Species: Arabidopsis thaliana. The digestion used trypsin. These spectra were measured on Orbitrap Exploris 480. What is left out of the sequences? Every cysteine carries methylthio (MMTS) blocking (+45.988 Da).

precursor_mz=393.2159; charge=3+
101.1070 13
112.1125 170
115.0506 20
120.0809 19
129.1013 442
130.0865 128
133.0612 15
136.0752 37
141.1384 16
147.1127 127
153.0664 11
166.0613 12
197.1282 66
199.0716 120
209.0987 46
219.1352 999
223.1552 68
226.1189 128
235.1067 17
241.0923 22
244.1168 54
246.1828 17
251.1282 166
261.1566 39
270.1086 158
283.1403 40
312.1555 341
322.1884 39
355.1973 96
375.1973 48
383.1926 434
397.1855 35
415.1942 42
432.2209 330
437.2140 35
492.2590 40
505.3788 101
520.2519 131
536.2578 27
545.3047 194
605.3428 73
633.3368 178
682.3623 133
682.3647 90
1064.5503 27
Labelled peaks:
101.1070  Imm-K
112.1125  a1
115.0506  GG internal
129.1013  y1-H2O
130.0865  y1-NH3
147.1127  y1
197.1282  b2
261.1566  y2
312.1555  b3
322.1884  ALH internal
355.1973  a4
375.1973  y4
383.1926  b4
415.1942  y5-NH3
432.2209  y5
437.2140  DALH internal
545.3047  y6
605.3428  a6
633.3368  b6
682.3623  y7
Rank 1: (+26)-IGDALHIGGGNK (90%)
Calculated monoisotopic mass: 1176.6251 Da | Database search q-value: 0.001 | Protein match: Dehydrin HIRD11 (HIRD11, Q9SLJ2) | Residues: 8-19 | Order taken from the database: I1-G2